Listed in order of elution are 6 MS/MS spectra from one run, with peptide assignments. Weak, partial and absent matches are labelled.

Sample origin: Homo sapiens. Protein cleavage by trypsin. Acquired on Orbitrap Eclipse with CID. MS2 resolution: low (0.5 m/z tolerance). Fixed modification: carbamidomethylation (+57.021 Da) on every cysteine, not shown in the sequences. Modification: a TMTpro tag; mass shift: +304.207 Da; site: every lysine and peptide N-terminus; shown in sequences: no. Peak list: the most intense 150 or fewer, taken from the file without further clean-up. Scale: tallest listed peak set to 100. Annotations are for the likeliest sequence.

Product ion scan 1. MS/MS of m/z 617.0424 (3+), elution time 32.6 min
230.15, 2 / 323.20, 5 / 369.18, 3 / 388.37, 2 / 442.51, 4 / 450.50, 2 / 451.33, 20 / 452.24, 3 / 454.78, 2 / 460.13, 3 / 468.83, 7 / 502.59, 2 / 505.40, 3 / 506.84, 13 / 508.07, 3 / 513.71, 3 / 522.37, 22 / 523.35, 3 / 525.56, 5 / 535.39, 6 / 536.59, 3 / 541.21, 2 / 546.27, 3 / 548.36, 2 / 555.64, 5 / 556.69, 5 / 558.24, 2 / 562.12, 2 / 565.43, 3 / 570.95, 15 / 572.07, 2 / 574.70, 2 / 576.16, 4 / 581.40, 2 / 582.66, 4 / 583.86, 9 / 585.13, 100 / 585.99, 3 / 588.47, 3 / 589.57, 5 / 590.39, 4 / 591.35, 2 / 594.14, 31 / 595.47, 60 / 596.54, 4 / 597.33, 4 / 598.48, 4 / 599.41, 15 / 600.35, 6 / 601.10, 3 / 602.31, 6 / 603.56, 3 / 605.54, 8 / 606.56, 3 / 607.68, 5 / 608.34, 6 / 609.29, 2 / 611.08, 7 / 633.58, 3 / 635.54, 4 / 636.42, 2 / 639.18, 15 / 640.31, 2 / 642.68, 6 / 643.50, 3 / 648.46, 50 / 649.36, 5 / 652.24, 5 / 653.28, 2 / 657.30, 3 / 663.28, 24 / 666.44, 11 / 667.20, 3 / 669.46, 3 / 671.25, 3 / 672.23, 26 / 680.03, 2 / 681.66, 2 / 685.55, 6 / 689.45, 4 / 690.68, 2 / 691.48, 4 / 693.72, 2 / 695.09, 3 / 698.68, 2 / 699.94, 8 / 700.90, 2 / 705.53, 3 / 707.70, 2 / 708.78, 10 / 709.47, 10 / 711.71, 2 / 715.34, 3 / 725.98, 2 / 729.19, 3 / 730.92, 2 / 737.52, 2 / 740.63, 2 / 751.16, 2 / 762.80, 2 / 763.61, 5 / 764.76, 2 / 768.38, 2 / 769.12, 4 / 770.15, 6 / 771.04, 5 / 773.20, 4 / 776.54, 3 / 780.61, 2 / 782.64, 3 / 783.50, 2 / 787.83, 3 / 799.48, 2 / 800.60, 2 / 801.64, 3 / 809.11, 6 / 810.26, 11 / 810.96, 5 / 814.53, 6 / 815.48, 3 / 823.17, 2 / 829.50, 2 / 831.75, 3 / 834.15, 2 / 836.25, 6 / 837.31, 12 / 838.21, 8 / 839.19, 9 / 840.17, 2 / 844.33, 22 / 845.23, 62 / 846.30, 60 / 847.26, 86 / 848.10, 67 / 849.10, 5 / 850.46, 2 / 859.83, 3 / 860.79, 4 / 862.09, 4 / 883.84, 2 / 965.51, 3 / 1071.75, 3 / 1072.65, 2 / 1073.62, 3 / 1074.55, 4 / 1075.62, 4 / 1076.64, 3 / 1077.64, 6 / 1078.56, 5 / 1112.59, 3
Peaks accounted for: y1 +K = 451.33; y2 +N = 565.43; y4 +GS = 709.47; y6 +GA = 837.31; y7 +Q = 965.51; y8 +F = 1112.59; b1 +K = 737.52; b3^2 +FQ = 506.84; b5^2 +GA = 570.95; b6^2 +G = 599.41; b8^2 +SN = 699.94; y1 13C = 452.24; y6 13C = 838.21
Best candidate: KFQGAGSNK - very likely, 90%

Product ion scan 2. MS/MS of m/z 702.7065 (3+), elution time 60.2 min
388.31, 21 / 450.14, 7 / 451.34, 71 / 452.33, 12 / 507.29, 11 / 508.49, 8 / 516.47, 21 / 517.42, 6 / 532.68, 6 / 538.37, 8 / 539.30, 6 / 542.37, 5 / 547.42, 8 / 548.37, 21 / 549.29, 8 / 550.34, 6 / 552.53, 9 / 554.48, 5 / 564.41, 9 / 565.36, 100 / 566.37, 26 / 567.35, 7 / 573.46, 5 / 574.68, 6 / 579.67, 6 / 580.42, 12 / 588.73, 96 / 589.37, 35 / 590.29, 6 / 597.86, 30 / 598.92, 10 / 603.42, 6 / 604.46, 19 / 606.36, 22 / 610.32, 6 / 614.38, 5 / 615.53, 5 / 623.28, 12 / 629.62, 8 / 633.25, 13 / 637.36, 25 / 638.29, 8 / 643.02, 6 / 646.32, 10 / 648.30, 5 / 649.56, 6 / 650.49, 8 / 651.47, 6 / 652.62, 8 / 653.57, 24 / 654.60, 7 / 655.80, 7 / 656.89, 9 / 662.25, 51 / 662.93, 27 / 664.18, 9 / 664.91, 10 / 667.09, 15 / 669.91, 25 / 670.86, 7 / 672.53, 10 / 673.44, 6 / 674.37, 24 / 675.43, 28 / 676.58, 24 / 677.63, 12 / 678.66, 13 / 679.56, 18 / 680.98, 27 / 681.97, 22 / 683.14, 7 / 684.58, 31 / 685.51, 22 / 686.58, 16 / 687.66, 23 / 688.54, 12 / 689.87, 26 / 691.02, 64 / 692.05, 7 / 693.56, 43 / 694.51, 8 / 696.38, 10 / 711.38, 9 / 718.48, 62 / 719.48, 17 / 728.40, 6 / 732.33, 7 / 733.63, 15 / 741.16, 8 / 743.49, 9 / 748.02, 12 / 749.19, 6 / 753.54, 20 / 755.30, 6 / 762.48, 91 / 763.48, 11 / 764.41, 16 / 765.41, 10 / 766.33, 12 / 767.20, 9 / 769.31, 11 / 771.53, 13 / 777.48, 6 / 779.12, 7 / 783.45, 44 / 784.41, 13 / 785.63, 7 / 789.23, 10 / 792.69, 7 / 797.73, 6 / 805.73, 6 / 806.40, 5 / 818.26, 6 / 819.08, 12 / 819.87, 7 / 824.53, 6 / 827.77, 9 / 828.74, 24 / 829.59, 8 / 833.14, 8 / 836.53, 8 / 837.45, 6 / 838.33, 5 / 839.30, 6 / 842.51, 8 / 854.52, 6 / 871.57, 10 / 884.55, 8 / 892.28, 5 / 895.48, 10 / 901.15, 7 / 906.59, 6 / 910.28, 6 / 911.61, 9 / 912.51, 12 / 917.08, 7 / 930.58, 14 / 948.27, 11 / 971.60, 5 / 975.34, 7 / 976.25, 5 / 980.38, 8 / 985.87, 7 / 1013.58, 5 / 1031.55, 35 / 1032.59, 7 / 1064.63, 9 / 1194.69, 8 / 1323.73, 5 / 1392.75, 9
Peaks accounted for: y1 +K = 451.34; y2 +N = 565.36; y3 +M = 696.38; y4 +S = 783.45; y5 +E = 912.51; y6^2 +Y = 538.37; y7^2 +T = 588.73; y8^2 +D = 646.32; b3 +SVL = 604.46; b4 +N = 718.48; b6 +PD = 930.58; b7 +T = 1031.55; b7^2 = 516.47; b8 +Y = 1194.69; b8^2 = 597.86; b9 +E = 1323.73; b9^2 = 662.25; b11^2 +SM = 771.53; y2-17 = 548.37; y5-17 = 895.48; b7-18 = 1013.58; b10-18 = 1392.75; b11-18^2 = 762.48; y1 13C = 452.33; y2-17 13C = 549.29; y2 13C = 566.37; b4 13C = 719.48; y4 13C = 784.41; b7 13C = 1032.59
Best candidate: SVLNPDTYESMNK - near certain, 99%

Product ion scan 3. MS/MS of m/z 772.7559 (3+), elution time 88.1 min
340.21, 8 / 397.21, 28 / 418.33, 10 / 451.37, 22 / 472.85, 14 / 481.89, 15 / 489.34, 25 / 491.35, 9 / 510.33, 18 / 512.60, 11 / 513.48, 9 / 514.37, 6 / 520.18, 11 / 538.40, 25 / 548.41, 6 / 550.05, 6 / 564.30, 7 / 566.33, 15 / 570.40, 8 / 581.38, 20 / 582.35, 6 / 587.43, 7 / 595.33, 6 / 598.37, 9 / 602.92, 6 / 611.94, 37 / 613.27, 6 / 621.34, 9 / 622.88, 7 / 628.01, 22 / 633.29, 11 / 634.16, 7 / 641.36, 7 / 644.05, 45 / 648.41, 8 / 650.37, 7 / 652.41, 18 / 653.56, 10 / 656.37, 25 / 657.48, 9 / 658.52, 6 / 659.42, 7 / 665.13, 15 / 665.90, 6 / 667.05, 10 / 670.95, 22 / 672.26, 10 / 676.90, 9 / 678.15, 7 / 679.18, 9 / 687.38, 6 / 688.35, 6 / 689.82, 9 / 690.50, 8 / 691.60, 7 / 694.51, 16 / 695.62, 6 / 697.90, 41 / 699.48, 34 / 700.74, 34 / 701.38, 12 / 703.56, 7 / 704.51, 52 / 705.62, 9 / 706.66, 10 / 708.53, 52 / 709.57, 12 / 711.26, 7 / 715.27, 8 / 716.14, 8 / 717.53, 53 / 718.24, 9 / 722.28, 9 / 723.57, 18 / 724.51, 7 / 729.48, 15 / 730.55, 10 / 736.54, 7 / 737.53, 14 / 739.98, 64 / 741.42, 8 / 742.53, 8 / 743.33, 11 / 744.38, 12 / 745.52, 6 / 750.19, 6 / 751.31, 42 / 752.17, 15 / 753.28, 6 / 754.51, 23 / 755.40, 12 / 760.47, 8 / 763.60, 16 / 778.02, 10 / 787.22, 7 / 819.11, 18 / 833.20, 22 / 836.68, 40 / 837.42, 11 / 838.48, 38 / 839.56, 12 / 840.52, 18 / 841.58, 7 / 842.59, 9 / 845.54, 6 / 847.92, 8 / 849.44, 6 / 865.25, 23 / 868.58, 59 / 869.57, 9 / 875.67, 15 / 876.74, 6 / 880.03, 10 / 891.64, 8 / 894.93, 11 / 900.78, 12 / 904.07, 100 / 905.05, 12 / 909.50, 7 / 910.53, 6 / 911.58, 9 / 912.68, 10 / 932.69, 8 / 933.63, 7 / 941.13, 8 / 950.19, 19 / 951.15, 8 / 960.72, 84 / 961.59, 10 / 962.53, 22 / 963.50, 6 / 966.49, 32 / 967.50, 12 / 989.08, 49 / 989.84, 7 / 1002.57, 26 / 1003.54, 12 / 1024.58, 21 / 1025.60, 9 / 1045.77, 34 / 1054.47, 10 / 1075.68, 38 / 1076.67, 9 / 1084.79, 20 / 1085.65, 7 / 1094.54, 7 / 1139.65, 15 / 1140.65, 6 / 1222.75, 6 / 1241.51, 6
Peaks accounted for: y3 +IAH = 340.21; y4 +G = 397.21; y5 +L = 510.33; y6 +A = 581.38; y7 +A = 652.41; y9 +GE = 838.48; y10 +A = 909.50; y11 +G = 966.49; y12 +Q = 1094.54; y13 +F = 1241.51; y13^2 = 621.34; y19^2 = 950.19; b1 +L = 418.33; b5 = 849.44; b6 +I = 962.53; b7 +L = 1075.68; b8 +F = 1222.75; b10^2 +QG = 704.51; b11^2 +A = 739.98; b13^2 +GE = 833.20; b14^2 +A = 868.58; b15^2 +A = 904.07; b16^2 +L = 960.72; b17^2 +G = 989.08; b18^2 +I = 1045.77; y6 13C = 582.35; y9 13C = 839.56; b6 13C = 963.50; y11 13C = 967.50; b7 13C = 1076.67
Best candidate: LSDQTILFQGAGEAALGIAH - very likely, 90%

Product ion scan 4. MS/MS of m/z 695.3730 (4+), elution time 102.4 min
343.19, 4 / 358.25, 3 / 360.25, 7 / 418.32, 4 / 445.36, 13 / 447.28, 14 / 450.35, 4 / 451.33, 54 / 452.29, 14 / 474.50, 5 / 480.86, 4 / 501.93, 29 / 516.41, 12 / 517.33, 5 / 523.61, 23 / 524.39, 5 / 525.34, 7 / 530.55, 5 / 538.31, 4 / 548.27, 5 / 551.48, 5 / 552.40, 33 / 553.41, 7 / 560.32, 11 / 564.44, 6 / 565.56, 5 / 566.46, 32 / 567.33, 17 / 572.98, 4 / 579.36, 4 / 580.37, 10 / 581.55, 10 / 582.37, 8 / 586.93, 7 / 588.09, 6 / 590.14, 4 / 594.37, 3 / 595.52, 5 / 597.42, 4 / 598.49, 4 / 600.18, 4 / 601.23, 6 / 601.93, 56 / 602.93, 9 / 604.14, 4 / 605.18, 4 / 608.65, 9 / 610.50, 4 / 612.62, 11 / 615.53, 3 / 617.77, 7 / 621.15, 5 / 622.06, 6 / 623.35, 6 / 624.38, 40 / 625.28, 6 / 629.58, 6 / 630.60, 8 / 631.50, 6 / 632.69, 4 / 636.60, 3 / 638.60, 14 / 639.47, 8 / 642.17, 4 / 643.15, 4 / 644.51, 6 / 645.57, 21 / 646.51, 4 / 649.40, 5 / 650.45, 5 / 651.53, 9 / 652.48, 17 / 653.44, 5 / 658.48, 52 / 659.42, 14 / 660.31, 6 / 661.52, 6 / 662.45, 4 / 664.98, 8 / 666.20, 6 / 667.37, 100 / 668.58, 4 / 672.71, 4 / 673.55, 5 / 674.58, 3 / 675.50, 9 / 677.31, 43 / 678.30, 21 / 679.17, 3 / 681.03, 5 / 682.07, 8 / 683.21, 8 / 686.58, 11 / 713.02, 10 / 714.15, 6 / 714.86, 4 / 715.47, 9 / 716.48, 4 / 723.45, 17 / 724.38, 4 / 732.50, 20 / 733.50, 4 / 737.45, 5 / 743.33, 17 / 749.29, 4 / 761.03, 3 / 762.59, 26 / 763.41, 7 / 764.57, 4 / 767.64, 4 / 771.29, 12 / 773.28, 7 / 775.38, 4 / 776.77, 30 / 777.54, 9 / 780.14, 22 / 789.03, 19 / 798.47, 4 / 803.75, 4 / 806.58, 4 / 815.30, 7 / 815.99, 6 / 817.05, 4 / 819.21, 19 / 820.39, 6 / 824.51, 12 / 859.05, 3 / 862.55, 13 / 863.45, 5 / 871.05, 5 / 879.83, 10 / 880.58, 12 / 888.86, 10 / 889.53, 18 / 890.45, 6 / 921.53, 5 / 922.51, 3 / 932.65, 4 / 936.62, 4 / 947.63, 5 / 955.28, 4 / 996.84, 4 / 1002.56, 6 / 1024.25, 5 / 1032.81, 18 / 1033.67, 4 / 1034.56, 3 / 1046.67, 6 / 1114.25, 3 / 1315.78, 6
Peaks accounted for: y1 +K = 451.33; y2 +T = 552.40; y3 +Y = 715.47; y9^2 = 675.50; y10^2 +N = 732.50; y11^2 +I = 789.03; y12^2 +A = 824.51; y13^2 +E = 888.86; b1 +I = 418.32; b5 = 889.53; b7^2 +IE = 566.46; b8^2 +A = 601.93; b9 +I = 1315.78; b9^2 = 658.48; b16^2 = 1032.81; y1 13C = 452.29; y2 13C = 553.41; y3 13C = 716.48; b5 13C = 890.45
Best candidate: ITEQLIEAINN(deam)GDFEAYTK - very likely, 90%; else ITEQLIEAIN(deam)NGDFEAYTK - long shot, 5%
The site of the modification is ambiguous.

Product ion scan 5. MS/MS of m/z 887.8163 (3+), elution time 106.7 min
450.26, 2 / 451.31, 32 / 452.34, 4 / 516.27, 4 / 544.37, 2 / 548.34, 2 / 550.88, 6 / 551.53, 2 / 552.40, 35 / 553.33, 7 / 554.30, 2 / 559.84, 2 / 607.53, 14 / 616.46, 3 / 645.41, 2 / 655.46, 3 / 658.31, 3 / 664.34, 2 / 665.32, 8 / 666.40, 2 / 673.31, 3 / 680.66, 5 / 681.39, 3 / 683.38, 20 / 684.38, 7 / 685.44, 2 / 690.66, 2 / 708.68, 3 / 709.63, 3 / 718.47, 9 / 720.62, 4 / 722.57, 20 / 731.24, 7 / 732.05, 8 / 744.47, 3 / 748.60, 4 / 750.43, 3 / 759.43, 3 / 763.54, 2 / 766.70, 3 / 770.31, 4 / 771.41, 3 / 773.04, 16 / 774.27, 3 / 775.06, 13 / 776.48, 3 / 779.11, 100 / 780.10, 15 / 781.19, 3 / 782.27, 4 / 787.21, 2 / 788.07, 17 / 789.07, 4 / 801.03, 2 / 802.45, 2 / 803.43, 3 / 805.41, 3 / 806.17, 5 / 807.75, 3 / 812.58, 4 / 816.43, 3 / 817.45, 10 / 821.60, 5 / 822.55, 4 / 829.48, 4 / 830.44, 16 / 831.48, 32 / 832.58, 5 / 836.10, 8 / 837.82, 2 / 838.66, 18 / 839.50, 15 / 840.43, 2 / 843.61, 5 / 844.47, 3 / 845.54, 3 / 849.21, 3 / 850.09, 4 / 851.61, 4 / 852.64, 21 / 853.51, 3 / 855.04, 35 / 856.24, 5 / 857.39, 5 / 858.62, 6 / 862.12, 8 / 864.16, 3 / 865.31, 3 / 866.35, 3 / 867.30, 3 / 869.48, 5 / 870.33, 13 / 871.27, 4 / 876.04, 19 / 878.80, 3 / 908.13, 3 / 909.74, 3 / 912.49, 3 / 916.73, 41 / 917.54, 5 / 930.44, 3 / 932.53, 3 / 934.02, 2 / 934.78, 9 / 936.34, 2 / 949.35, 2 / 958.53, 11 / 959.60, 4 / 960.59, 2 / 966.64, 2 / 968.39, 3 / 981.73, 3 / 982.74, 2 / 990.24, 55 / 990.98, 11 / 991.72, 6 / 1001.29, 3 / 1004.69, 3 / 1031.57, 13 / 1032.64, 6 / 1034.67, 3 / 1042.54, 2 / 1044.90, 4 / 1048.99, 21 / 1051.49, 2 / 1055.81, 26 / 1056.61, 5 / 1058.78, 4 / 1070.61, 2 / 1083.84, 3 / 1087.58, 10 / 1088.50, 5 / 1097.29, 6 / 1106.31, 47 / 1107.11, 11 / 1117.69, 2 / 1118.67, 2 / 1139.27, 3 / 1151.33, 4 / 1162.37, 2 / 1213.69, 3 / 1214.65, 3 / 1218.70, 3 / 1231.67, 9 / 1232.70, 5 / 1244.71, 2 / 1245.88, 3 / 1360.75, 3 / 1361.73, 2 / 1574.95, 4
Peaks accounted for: y1 +K = 451.31; y2 +T = 552.40; y3 +M = 683.38; y4 +F = 830.44; y6 +AG = 958.53; y7 +E = 1087.58; b5 = 803.43; b6 +E = 932.53; b7 +V = 1031.57; b8 +S = 1118.67; b9 +I = 1231.67; b10 +E = 1360.75; b12 +TI = 1574.95; b12^2 = 788.07; b13^2 +E = 852.64; b15^2 +AG = 916.73; b16^2 +F = 990.24; b17^2 +M = 1055.81; b18^2 +T = 1106.31; b9-18^2 = 607.53; b11-18^2 = 722.57; b12-18^2 = 779.11; y1 13C = 452.34; y2 13C = 553.33; y3 13C = 684.38; y6 13C = 959.60; b7 13C = 1032.64; y7 13C = 1088.50; b9 13C = 1232.70; b10 13C = 1361.73
Best candidate: ANALEEVSIETIEAGFMTK - near certain, 99%

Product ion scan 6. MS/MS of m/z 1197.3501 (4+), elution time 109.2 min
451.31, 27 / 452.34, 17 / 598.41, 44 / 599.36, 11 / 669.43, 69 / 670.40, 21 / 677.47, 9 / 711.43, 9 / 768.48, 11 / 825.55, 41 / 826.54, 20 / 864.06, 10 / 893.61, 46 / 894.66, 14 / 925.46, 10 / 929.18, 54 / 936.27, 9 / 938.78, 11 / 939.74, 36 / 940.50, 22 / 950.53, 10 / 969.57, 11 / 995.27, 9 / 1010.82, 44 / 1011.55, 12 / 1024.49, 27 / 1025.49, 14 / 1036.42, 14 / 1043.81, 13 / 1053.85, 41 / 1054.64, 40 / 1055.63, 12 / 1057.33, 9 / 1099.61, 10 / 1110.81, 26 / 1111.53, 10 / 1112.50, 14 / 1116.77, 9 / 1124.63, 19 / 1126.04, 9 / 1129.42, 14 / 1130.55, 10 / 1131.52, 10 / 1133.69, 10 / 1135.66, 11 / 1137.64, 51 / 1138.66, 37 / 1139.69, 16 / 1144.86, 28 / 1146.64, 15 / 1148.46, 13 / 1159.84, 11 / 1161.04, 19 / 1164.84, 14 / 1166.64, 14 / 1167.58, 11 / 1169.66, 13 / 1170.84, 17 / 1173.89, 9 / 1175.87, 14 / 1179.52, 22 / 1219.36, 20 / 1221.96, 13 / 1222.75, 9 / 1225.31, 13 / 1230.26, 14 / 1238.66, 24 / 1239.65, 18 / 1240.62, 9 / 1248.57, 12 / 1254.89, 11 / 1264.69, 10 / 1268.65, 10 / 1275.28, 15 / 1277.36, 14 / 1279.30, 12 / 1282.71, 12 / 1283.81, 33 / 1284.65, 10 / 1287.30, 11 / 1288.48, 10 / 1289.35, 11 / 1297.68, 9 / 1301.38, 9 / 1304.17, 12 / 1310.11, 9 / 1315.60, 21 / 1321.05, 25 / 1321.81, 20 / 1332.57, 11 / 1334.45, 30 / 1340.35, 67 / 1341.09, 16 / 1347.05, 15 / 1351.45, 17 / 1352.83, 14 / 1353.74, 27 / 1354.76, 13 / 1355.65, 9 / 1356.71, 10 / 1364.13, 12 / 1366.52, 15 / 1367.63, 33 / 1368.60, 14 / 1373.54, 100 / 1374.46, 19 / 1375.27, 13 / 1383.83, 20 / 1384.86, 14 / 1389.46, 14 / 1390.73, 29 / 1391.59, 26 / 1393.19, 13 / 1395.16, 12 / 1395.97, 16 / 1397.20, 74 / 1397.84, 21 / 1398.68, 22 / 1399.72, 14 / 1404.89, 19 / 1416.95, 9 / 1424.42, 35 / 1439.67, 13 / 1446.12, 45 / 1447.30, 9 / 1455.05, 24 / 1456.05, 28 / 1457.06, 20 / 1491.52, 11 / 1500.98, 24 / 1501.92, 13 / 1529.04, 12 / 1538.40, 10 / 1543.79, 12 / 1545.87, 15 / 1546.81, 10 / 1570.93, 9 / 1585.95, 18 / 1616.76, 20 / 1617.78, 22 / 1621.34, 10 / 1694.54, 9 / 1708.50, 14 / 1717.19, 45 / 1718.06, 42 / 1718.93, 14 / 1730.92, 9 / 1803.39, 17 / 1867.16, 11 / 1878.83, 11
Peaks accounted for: y1 +K = 451.31; y2 +F = 598.41; y3 +A = 669.43; y4 +V = 768.48; y5 +G = 825.55; y10 = 1353.74; y11^2 +K = 893.61; y12^2 +A = 929.18; y13^2 +Y = 1010.82; y18^2 = 1289.35; y21^2 +ESD = 1455.05; y25^2 = 1694.54; b5 = 925.46; b6 +V = 1024.49; b7 +I = 1137.64; b9 +TC = 1398.68; b11 +FA = 1616.76; b12 +N = 1730.92; b17^2 = 1169.66; b18^2 +V = 1219.36; b19^2 +E = 1283.81; b20^2 +L = 1340.35; b21^2 +S = 1383.83; b23^2 +YA = 1500.98; b24^2 +K = 1717.19; b27^2 +N(deam)GQ = 1867.16; b8 or y9 = 1238.66; y2 13C = 599.36; y3 13C = 670.40; y5 13C = 826.54; b6 13C = 1025.49; b7 13C = 1138.66; y10 13C = 1354.76; b9 13C = 1399.72; b11 13C = 1617.78
Best candidate: FDENDVITCFANFESDEVELSYAKN(deam)GQDLGVAFK at M+1 - likely, 80%; else FDENDVITCFANFESDEVELSYAKNGQ(deam)DLGVAFK at M+1 - long shot, 10%